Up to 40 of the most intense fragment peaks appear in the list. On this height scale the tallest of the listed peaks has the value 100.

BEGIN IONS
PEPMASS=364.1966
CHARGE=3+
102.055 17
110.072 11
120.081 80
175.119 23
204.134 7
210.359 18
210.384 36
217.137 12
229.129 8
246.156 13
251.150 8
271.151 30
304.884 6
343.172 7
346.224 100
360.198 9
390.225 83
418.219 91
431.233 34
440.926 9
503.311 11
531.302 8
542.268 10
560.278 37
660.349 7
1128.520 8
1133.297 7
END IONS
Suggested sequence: RNFIEANAR
Chance of being right: 99%
Modifications: none
Chemical formula: C46H75N17O14
Monoisotopic mass: 1089.5679 Da
Mass error: +0.0 ppm
Intensity explained: 68%
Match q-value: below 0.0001
Source protein: DNA gyrase subunit B (gyrB, P05652)
Location: 623-631
Taxon: Bacillus subtilis
Measured neutral mass: 1089.568 Da
Residues whose order the peaks leave open: R1-N2
Assignments:
102.055: immonium E
120.081: immonium F
175.119: y1
229.129: y2-NH3
246.156: y2
271.151: b2
343.172: y3-NH3
360.198: y3
390.225: a3
418.219: b3
431.233: y4
503.311: a4
531.302: b4
542.268: y5-H2O
560.278: y5
660.349: b5

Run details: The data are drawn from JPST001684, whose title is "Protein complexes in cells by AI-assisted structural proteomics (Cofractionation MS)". Sampled organism(s): Bacillus subtilis subsp. subtilis str. 168. Sample conditions: strain: 168. Protease for the digest: trypsin. Instrument used: Q Exactive.